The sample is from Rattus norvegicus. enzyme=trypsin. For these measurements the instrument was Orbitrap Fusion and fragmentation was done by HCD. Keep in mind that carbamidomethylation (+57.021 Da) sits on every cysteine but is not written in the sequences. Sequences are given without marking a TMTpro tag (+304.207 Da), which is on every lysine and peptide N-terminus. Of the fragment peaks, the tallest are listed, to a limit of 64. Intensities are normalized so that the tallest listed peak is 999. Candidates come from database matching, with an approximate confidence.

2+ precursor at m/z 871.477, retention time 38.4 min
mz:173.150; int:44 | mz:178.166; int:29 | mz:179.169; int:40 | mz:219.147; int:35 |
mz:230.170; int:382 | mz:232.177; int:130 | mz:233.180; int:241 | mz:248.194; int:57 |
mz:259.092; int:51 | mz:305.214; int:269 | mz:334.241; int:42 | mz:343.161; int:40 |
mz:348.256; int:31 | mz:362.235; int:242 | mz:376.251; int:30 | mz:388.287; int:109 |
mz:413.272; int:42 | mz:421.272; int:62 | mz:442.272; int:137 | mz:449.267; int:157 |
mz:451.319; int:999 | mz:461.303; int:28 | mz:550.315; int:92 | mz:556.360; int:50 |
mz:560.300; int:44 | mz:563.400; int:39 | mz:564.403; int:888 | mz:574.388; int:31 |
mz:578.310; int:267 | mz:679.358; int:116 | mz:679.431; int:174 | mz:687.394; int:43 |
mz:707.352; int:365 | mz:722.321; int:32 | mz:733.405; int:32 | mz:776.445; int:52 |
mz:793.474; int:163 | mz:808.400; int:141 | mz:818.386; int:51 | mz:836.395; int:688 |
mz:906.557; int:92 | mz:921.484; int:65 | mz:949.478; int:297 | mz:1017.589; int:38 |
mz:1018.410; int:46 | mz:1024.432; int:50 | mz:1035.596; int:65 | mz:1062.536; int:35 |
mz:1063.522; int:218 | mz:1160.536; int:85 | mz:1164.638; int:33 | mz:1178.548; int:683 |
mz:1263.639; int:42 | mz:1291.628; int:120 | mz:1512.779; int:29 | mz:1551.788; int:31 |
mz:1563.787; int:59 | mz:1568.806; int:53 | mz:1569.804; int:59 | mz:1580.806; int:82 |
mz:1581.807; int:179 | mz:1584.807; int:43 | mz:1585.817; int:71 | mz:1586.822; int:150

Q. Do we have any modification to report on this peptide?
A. No reportable modification.

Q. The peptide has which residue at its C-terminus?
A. It is lysine (K).

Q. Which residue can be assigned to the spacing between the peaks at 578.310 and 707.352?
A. Delta = 129.042; match: glutamate (E) (residue mass 129.043).

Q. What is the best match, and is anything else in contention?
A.
1. GSEEELNDIK (prob. 99%)

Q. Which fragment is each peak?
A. int. EE (259.092), cleaved tag (305.214), a(1) (334.241), int. LND (343.161), b(1) (362.235), a(2) (421.272), b(2) (449.267), y(1) (451.319), a(3) (550.315), b(3)-H2O (560.300), y(2) (564.403), b(3) (578.310), a(4) (679.358), y(3) (679.431), b(4) (707.352), y(4)-NH3 (776.445), y(4) (793.474), a(5) (808.400), b(5)-H2O (818.386), b(5) (836.395), y(5) (906.557), a(6) (921.484), b(6) (949.478), y(6)-H2O (1017.589), y(6) (1035.596), b(7) (1063.522), b(8)-H2O (1160.536), y(7) (1164.638), b(8) (1178.548), a(9) (1263.639), b(9) (1291.628)